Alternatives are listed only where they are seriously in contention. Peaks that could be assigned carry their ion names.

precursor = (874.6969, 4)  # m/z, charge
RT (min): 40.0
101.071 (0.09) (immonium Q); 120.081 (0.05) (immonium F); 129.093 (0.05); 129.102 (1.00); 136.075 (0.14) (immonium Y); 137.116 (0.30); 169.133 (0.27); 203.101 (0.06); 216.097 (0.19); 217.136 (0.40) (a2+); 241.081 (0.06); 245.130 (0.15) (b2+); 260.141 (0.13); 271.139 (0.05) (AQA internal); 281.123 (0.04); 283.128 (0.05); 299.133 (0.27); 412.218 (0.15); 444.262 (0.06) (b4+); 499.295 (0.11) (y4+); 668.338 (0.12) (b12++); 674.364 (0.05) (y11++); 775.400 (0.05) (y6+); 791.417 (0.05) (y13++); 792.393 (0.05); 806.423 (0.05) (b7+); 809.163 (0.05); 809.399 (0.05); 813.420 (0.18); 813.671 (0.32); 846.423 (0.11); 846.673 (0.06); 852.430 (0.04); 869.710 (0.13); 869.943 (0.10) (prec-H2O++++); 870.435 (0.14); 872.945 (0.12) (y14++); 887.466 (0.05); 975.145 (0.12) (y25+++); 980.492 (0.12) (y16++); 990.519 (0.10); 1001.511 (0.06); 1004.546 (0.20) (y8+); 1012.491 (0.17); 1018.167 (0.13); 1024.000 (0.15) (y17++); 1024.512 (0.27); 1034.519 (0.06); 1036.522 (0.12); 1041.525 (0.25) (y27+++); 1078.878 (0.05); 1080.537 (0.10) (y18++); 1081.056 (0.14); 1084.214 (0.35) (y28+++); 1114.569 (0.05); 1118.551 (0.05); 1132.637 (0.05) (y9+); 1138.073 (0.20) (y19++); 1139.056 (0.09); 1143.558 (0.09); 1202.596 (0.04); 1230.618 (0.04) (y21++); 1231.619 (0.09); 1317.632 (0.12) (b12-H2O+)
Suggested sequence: IMKAQAYQTGKDISTNYYASQKKTFEINPR via the M+1 peak 0.90
Modified residues: none | Molecular formula: C155H244N42O48S | Bond coverage: 17 of 29 | Source protein: Endoplasmin (HSP90B1, P14625) | Species: Homo sapiens

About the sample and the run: Sample source (organism): Homo sapiens. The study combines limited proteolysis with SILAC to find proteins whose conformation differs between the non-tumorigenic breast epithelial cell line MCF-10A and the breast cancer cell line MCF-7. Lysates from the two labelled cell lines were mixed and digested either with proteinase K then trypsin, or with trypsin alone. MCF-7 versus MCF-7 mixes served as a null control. Recorded for this sample: material: cell lysate; method: SILAC, Q Exactive; silac pair: MCF-10A vs MCF-7. Proteolysis: trypsin. These are HCD spectra.